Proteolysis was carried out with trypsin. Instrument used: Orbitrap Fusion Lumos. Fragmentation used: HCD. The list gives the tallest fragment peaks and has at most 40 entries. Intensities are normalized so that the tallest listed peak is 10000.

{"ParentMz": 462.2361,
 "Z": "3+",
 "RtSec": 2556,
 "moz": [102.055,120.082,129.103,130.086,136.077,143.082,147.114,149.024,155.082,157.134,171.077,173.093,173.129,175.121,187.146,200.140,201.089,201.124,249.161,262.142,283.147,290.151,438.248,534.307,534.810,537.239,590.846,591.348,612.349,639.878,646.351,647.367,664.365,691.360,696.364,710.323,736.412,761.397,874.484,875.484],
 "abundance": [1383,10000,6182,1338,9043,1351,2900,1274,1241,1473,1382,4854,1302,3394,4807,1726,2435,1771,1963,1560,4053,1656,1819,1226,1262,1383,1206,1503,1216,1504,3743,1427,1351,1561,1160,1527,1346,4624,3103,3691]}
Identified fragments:
175.121: y1 +R
761.397: y6
874.484: y7 +L
201.089: b2 +AE
173.093: a2
102.055: E immonium
120.082: F immonium
136.077: Y immonium
Best hit: AEFYLDTNQKR
Confidence: very high
Close rivals: none close
Modified residues: none; Molecular formula: C61H93N17O20; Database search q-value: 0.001; Precursor neutral mass: 1383.686 Da; Residues the ladder does not order: A1-E2, F3-Y4, D6-K10